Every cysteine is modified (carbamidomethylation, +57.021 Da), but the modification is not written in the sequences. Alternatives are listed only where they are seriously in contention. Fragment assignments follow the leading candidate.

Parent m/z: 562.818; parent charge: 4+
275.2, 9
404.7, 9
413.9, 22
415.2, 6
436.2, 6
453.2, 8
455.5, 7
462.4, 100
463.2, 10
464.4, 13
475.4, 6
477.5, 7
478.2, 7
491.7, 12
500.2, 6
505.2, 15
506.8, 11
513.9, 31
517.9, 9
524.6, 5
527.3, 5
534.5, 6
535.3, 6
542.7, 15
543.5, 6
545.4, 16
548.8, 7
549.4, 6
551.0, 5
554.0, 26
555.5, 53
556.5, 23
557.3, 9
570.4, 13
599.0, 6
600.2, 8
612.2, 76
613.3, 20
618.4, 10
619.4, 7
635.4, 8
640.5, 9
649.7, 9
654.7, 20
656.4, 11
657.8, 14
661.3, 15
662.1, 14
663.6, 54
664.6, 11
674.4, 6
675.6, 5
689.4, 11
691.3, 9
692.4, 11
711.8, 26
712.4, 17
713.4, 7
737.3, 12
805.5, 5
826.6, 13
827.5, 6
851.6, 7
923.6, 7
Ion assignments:
275.2  y3
505.2  y5
618.4  y6
689.4  y7
923.6  y9
462.4  y9(2+)
555.5  y11(2+)
612.2  y12(2+)
661.3  y13(2+)
513.9  b9(2+)
570.4  b10(2+)
599.0  b11(2+)
663.6  b12(2+)
413.9  b7(2+) or y8(2+)
464.4  b8(2+) or b4-17
826.6  b7 or y8
Call: VKRPMTLTVLGEPHALTEGAK
Certainty: high
Other possibilities: -
Formula: C99H170N28O29S | Backbone bonds with an ion: 9 of 20 | Taxon: Cutibacterium granulosum | Measured neutral mass: 2247.243 Da

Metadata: The biological material was derived from Cutibacterium granulosum DSM 20700. Proteins were digested with trypsin. Measured on Orbitrap Fusion Lumos (CID). Expect fragment mass errors of up to 0.5 m/z.